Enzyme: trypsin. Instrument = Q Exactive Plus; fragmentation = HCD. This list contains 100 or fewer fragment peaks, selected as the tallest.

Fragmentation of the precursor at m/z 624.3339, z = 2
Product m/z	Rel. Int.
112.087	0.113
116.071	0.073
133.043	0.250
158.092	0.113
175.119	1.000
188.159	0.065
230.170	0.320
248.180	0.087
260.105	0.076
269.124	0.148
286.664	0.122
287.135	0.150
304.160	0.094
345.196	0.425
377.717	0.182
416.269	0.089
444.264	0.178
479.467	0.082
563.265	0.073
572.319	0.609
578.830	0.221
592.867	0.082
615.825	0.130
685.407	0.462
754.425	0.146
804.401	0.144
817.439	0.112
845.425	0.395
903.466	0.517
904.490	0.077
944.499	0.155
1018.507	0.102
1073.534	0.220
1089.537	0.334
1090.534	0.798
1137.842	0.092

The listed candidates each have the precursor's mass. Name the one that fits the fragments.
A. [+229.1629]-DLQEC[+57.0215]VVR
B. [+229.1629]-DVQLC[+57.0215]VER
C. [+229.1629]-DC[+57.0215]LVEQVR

[+229.1629]-DVQLC[+57.0215]VER, listed as B.

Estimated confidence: 99%
Explained peaks:
175.119	y1
304.160	y2
563.265	y4
804.401	y6
903.466	y7
345.196	b1
444.264	b2
572.319	b3
685.407	b4
845.425	b5
944.499	b6
1073.534	b7
158.092	y1-NH3
287.135	y2-NH3
416.269	a2
817.439	a5
615.825	p-NH3++
260.105	internal C[+57.0215]V
112.087	imm R-NH3
133.043	imm C(cam)
230.170	cleaved tag